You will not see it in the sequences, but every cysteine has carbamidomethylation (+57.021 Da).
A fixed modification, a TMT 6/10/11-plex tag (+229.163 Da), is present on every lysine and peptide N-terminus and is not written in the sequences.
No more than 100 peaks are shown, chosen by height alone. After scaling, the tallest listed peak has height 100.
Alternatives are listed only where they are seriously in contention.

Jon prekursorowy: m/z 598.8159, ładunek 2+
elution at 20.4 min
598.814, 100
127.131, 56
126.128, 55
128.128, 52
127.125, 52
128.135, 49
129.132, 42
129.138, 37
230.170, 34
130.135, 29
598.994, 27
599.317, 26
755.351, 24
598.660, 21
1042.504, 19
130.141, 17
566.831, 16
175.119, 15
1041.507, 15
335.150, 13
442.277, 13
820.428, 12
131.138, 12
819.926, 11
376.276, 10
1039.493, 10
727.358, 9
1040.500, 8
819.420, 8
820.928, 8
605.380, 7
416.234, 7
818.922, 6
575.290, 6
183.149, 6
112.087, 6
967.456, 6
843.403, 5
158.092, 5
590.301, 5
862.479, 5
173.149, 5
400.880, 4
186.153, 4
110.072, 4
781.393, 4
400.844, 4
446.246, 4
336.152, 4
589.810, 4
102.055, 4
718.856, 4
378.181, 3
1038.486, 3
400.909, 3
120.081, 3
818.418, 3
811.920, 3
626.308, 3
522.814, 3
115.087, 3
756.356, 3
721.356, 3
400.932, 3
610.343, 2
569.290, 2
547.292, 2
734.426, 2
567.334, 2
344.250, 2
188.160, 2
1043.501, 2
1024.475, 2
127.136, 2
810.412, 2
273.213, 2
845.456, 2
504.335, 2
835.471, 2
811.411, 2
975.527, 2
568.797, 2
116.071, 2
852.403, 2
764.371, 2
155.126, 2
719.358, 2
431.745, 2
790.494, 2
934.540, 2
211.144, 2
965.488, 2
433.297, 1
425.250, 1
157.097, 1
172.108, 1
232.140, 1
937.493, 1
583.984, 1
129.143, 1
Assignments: imm. E 102.055, imm. H 110.072, imm. R-NH3 112.087, reporter ion 126.128, reporter ion 127.125, reporter ion 127.131, reporter ion 127.136, reporter ion 128.128, reporter ion 128.135, reporter ion 129.132, reporter ion 129.138, reporter ion 129.143, reporter ion 130.135, reporter ion 130.141, reporter ion 131.138, y1-NH3 158.092, y1 175.119, cleaved tag 230.170, y2 232.140, a1 273.213, b5^2 378.181, b2 416.234, y4-NH3 425.250, y4 442.277, b3 569.290, precursor-H2O^2 589.810, precursor-NH3^2 590.301, precursor^2 598.814, precursor^2 13C 599.317, b4 626.308, a5 727.358, b5 755.351, b5 13C 756.356, y7-NH3 764.371, y7 781.393, b6 852.403, a7 937.493, b7 965.488
Rank 1: ADH[Oxidation]GEPIGR, 0.90
Molecular formula: C47[13C]4H82N15[15N]O17 | Error: +2.0 ppm | Intensity explained: 68% | Measured neutral mass: 1195.617 Da

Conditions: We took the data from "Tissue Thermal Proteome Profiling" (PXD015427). Source organism: Rattus norvegicus. Thermal proteome profiling is applied to tissues from animals dosed with the histone deacetylase inhibitor panobinostat, and to whole blood, to map proteome-wide thermal stability and organ-specific target and off-target engagement. Samples heated across a temperature range are multiplexed with TMT10 labels, so each run holds several temperature points. The digest was prepared with trypsin. Acquisition: HCD on Q Exactive.